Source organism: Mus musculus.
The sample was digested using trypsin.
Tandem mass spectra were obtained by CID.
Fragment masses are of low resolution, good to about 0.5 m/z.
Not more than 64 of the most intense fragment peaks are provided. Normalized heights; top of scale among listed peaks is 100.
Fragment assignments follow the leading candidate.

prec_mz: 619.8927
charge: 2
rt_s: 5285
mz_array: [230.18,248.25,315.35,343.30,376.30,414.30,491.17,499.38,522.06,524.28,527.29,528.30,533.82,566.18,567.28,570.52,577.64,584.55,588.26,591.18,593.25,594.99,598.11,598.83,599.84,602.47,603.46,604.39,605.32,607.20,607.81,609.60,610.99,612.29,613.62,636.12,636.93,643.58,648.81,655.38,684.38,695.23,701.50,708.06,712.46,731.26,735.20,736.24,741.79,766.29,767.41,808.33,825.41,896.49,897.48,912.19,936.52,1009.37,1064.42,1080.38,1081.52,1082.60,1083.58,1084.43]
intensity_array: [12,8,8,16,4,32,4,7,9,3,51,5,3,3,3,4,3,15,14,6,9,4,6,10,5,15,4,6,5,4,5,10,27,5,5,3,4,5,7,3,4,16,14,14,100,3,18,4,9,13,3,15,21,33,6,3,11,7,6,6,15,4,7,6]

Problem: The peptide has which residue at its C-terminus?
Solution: Arginine, symbol R.

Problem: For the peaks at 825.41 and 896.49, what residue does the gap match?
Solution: It works out to 71.08, which fits alanine (A) (residue mass 71.04).

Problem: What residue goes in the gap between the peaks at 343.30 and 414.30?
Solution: The separation is 71.00, consistent with alanine (A) at residue mass 71.04.

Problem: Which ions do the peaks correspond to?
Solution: 315.35 = a1+; 343.30 = b1+; 414.30 = b2+; 499.38 = a3+; 527.29 = b3+; 528.30 = b3+ M+1; 610.99 = parent-H2O++; 695.23 = b5+ or y6-NH3+; 712.46 = y6+; 808.33 = b6+ or y7-NH3+; 825.41 = y7+; 896.49 = y8+; 897.48 = y8+ M+1; 936.52 = b7+

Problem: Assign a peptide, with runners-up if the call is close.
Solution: (tmt)-LALPALQQR, 0.99

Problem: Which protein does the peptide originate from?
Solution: Histone deacetylase 4 (Hdac4, Q6NZM9), residues 375 to 383.

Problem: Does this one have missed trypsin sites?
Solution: Missed cleavages: none.

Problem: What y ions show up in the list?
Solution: y6, y7 and y8.

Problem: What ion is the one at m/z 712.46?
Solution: m/z: 712.46 | Ion: y6+ | Description: the last 6 residues (PALQQR), charge 1+